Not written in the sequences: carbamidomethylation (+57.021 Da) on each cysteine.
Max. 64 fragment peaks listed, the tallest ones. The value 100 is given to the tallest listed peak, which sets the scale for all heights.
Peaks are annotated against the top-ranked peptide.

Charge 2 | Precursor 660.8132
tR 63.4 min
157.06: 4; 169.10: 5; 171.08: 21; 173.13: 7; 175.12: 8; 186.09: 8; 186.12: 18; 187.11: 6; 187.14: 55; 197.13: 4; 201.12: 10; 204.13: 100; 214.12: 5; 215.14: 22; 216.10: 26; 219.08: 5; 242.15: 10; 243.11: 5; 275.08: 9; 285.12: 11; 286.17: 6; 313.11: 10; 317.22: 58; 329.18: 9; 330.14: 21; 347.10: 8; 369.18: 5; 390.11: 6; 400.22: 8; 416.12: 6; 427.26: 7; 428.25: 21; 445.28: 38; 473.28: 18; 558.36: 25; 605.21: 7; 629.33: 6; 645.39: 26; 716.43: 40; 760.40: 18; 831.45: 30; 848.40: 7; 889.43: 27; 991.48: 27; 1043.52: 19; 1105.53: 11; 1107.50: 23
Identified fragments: y2 +GK 204.13, y3 +I 317.22, y4 +Q 445.28, y5 +I 558.36, y6 +S 645.39, y7 +A 716.43, y8 +D 831.45, y9 +C 991.48, y10 +N 1105.53, b3 +SGA 216.10, b4 +N 330.14, y2-H2O 186.12, y2-NH3 187.11, y4-H2O 427.26, y4-NH3 428.25, b4-NH3 313.11, int(SI-CO) 173.13, int(AN) 186.09, int(SI) 201.12, int(IQ) 242.15, int(GAN) 243.11, int(NC) 275.08, int(SIQ) 329.18, int(CDA) 347.10, int(NCD) 390.11, int(ASIQ) 400.22
Proposed peptide: SGANCDASIQIGK (very high)
Mods: only the fixed ones
Molecular formula: C52H89N17O21S
Calculated mass: 1319.6140 Da
Explained intensity: 66%
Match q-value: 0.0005
Neutral mass: 1319.612 Da

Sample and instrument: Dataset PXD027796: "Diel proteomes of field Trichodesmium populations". Hand-picked colonies rinsed in filtered seawater, collected on 0.2 µm filters and flash frozen; SDS protein extraction, tube-gel trypsin digestion; 4 h C18 nanoLC gradient on a Q Exactive HF, MS1 m/z 380-1280, data-dependent acquisition. Conditions of this sample: organism: Trichodesmium; material: colonies of mixed morphology; setting: open ocean surface, subtropical Atlantic; extract: SDS protein extract, tryptic digest. Proteins were cut into peptides with trypsin. The instrument was Q Exactive HF.